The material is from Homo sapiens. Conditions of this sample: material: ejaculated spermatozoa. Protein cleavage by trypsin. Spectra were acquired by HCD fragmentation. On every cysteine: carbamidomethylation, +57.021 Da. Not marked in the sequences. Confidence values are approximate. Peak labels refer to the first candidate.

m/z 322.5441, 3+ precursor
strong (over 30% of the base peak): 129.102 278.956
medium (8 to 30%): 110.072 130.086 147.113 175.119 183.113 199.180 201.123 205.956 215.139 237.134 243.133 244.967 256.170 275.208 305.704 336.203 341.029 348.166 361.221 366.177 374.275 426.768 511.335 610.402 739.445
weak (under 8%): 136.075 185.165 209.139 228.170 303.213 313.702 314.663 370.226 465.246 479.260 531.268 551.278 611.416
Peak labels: 147.113 = y1 +K | 275.208 = y2 +K | 374.275 = y3 +V | 511.335 = y4 +H | 256.170 = y4²⁺ | 610.402 = y5 +V | 305.704 = y5²⁺ | 739.445 = y6 +E | 370.226 = y6²⁺ | 426.768 = y7²⁺ +L | 129.102 = y1-H2O | 130.086 = y1-NH3 | 361.221 = y6-H2O²⁺ | 199.180 = a2 | 336.203 = int. VHV | 348.166 = int. EVH-H2O | 366.177 = int. EVH | 465.246 = int. EVHV | 479.260 = int. LEVH | 110.072 = imm H
Peptide call: LLEVHVKK, probability 0.99
Modifications: none
Elemental formula: C45H80N12O11
Calculated monoisotopic mass: 964.6070 Da
Mass error: +3.6 ppm
Cleavages seen: 7 of 7
Observed mass: 964.610 Da
Residues the ladder does not order: none